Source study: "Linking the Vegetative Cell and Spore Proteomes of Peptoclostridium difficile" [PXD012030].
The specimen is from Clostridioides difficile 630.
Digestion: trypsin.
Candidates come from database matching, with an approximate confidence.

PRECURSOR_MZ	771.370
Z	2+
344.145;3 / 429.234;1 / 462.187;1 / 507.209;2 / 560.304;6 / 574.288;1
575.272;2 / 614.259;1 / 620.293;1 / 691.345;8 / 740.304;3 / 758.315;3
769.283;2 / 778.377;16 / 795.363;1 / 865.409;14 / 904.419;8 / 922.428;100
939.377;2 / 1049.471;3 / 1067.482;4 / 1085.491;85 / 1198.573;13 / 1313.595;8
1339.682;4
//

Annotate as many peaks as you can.
560.304 = y_6; 691.345 = y_7; 778.377 = y_8; 865.409 = y_9; 922.428 = y_10; 1085.491 = y_11; 1198.573 = y_12; 1313.595 = y_13; 344.145 = b_3; 620.293 = b_5; 904.419 = y_10-H2O; 1067.482 = y_11-H2O; 507.209 = internal DDLY

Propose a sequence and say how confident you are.
LDDLYGSSMGADAVK [90%]

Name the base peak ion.
The m/z 922.428 peak is y_10, meaning the last 10 residues (GSSMGADAVK), charge 1+.

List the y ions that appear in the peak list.
y6, y7, y8, y9, y10, y11, y12 and y13.

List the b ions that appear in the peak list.
b3 and b5.

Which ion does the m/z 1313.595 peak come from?
m/z: 1313.595 | Ion: y_13 | Description: the last 13 residues (DLYGSSMGADAVK), charge 1+